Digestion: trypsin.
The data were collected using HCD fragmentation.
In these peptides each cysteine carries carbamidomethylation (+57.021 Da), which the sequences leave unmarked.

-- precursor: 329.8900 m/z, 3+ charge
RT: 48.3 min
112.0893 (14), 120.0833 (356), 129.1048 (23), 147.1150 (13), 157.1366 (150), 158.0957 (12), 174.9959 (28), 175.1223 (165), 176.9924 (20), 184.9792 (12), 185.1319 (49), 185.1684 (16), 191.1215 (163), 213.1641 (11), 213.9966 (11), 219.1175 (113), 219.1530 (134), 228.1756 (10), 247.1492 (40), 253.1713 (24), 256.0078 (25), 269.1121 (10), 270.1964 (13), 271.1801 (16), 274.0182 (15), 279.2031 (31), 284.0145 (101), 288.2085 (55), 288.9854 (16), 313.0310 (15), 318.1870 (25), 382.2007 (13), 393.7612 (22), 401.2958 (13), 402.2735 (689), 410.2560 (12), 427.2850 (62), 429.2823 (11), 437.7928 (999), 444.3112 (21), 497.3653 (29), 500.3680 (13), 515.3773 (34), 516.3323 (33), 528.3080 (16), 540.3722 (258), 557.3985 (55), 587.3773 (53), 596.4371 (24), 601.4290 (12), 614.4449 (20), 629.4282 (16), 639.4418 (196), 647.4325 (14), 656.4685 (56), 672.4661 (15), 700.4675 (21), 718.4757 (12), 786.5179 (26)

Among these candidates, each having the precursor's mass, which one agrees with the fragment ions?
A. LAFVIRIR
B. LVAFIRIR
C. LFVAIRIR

A, namely LAFVIRIR.

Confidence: 99%
Assignments: {"112.0893": "Imm-R-NH3", "120.0833": "Imm-F", "157.1366": "a_2", "158.0957": "y_1-NH3", "175.1223": "y_1", "185.1319": "b_2", "185.1684": "VI-CO internal", "191.1215": "AF-CO internal", "213.1641": "VI internal", "219.1175": "AF internal", "219.1530": "FV-CO internal", "247.1492": "FV internal", "270.1964": "y_2-H2O", "271.1801": "y_2-NH3", "279.2031": "y_4++", "288.2085": "y_2", "318.1870": "AFV internal", "393.7612": "y_6-NH3++", "402.2735": "y_6++", "427.2850": "y_3-NH3", "429.2823": "y_7-NH3++", "437.7928": "y_7++", "444.3112": "y_3", "540.3722": "y_4-NH3", "557.3985": "y_4", "639.4418": "y_5-NH3", "656.4685": "y_5", "672.4661": "a_6", "700.4675": "b_6", "786.5179": "y_6-NH3"}